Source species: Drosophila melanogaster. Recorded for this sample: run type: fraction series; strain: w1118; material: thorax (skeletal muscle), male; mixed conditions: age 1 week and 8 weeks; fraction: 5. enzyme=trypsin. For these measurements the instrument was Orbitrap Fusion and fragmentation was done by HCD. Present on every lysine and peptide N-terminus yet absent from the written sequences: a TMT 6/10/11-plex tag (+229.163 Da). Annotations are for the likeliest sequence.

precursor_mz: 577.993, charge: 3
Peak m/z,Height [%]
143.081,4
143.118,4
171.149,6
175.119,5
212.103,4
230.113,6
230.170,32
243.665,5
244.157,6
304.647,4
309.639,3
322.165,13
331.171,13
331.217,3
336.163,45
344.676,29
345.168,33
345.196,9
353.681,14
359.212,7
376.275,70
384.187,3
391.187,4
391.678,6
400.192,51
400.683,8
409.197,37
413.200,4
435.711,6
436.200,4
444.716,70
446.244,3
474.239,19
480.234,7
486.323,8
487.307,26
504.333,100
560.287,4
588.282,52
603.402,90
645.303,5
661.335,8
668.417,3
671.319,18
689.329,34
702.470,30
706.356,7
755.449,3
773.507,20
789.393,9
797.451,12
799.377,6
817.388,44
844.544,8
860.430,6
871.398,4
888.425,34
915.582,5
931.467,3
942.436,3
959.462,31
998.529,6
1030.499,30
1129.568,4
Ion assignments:
y1 376.275
y2 504.333
y3 603.402
y4 702.470
y5 773.507
y6 844.544
y7 915.582
b1 345.196
b2 474.239
b3 588.282
b4 689.329
b5 817.388
b6 888.425
b7 959.462
b8 1030.499
b9 1129.568
y2-H2O 486.323
y2-NH3 487.307
y2-NH3 2+ 244.157
b4-H2O 671.319
b5-H2O 799.377
b6-NH3 871.398
b7-NH3 942.436
a2 446.244
a3 560.287
a4 661.335
a5 789.393
a6 860.430
a7 931.467
internal AA 143.081
internal TQ-H2O 212.103
internal TQ 230.113
whole tag 230.170
Hits: {"DENTQAAAVVQK": 0.99}
Modified residues: only the fixed ones
Molecular formula: C68[13C]8H128N18[15N]2O25
Calculated mass: 1730.9569 Da
Share of listed intensity explained: 64%
Cleavages seen: 11 of 11
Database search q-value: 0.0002
Protein: E3 ubiquitin-protein ligase lubel (LUBEL, Q8IPJ3)
Protein's organism: Drosophila melanogaster
Measured neutral mass: 1730.957 Da
Residues the ladder does not order: none